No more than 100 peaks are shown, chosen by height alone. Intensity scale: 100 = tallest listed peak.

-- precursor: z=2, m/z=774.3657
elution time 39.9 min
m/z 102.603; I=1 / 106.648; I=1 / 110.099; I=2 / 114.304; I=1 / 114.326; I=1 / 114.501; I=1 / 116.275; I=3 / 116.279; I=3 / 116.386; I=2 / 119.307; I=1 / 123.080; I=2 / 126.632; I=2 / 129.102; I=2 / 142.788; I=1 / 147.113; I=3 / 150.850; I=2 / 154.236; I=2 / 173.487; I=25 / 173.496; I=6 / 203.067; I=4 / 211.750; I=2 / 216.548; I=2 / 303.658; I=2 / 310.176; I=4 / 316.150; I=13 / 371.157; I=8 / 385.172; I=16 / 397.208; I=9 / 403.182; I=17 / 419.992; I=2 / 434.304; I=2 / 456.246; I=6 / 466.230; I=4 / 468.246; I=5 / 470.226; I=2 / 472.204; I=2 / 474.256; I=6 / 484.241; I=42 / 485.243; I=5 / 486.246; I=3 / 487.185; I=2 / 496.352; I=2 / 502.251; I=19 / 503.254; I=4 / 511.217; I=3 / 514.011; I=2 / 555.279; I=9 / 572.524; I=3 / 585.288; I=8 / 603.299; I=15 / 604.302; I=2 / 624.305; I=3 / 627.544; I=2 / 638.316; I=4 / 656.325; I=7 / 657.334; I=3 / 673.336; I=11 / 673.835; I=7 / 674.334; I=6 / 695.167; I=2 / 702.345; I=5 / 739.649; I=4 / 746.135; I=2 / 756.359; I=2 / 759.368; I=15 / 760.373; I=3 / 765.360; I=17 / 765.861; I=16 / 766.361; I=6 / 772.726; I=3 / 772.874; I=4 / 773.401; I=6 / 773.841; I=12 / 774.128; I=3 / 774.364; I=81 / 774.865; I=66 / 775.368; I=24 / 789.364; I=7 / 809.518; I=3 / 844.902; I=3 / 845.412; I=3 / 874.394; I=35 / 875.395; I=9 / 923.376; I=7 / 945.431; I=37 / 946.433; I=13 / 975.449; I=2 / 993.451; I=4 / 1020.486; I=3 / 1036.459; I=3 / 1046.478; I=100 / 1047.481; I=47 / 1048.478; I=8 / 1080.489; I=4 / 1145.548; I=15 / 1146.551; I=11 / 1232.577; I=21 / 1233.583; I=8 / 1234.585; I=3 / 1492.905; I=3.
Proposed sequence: SDLSVTADGFSASYK 99%
PTMs: none
Monoisotopic mass: 1546.7151 Da
Error: +1.1 ppm
Share of listed intensity explained: 82%
Cleavages seen: 13 of 14
Protein match: Procollagen C-endopeptidase enhancer 1 (PCOLCE, Q15113)
Residues: 257-271
Neutral mass: 1546.717 Da
Specificity: one end was not made by the enzyme
Order not shown by the fragments: S1-D2
Fragment matches: 129.102 [y1-H2O]; 147.113 [y1]; 203.067 [b2]; 310.176 [y2]; 316.150 [b3]; 385.172 [b4-H2O]; 397.208 [y3]; 403.182 [b4]; 468.246 [y4]; 474.256 [a5]; 484.241 [b5-H2O]; 485.243 [b5-H2O iso1]; 486.246 [b5-H2O iso2]; 502.251 [b5]; 503.254 [b5 iso1]; 555.279 [y5]; 585.288 [b6-H2O]; 603.299 [b6]; 604.302 [b6 iso1]; 656.325 [b7-H2O]; 657.334 [b7-H2O iso1]; 673.336 [y13²⁺]; 673.835 [y13²⁺ iso1]; 674.334 [y13²⁺ iso2]; 702.345 [y6]; 759.368 [y7]; 760.373 [y7 iso1]; 765.360 [precursor-H2O²⁺]; 765.861 [precursor-H2O²⁺ iso1]; 766.361 [precursor-H2O²⁺ iso2]; 774.364 [precursor²⁺]; 774.865 [precursor²⁺ iso1]; 775.368 [precursor²⁺ iso2]; 789.364 [b8]; 874.394 [y8]; 875.395 [y8 iso1]; 945.431 [y9]; 946.433 [y9 iso1]; 975.449 [b10-H2O]; 993.451 [b10]; 1046.478 [y10]; 1047.481 [y10 iso1]; 1048.478 [y10 iso2]; 1080.489 [b11]; 1145.548 [y11]; 1146.551 [y11 iso1]; 1232.577 [y12]; 1233.583 [y12 iso1]; 1234.585 [y12 iso2]

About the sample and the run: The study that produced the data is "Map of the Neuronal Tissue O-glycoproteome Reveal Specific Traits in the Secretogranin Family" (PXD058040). Species: Homo sapiens. The study maps GalNAc-type O-glycosylation and glycosaminoglycan (GAG) attachment sites on neuronal proteins. These runs analyse GAG-glycopeptides from the secretome of wild-type SH-SY5Y neuroblastoma cells, used to identify GAG attachment sites, for example on Chromogranin A. Sample details: strain: SH-SY5Y; material: conditioned culture medium (secretome); genotype: wild type; medium: serum-free RPMI. The digestion used trypsin. Instrument: Orbitrap Fusion; fragmentation: HCD.